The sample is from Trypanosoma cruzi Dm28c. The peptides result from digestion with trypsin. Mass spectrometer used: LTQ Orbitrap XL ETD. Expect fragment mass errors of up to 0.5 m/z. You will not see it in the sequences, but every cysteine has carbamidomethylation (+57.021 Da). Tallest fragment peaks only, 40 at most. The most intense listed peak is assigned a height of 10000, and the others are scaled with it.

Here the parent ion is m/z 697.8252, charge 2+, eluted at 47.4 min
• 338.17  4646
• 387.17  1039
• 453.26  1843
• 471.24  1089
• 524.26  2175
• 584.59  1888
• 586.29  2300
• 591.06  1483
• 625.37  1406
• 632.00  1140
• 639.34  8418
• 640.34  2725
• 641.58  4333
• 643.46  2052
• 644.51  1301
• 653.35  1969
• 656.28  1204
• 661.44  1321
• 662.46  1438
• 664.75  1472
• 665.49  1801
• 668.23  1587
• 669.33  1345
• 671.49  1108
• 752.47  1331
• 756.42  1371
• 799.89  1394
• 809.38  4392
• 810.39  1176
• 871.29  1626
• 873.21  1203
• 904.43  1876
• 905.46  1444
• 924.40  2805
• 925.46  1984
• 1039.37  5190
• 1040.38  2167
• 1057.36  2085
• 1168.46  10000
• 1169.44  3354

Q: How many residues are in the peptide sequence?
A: Peptide length = 12 residues.

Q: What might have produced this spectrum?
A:
  ILEDDGLDADYR (0.99)

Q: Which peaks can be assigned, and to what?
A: 1168.46 y10 | 639.34 y5 | 1039.37 y9 | 338.17 y2 | 809.38 y7 | 641.58 y11^2+ | 1169.44 y10 iso1 | 924.40 y8 | 640.34 y5 iso1 | 586.29 b5 | 524.26 y4 | 1040.38 y9 iso1 | 1057.36 b10 | 925.46 y8 iso1 | 453.26 b4-H2O or y3 | 871.29 b8 | 625.37 b6-H2O | 756.42 b7 | 752.47 y6 | 810.39 y7 iso1 | 471.24 b4

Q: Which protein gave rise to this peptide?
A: glutamine synthetase (TCDM_13663, V5CHQ8), residues 228 to 239.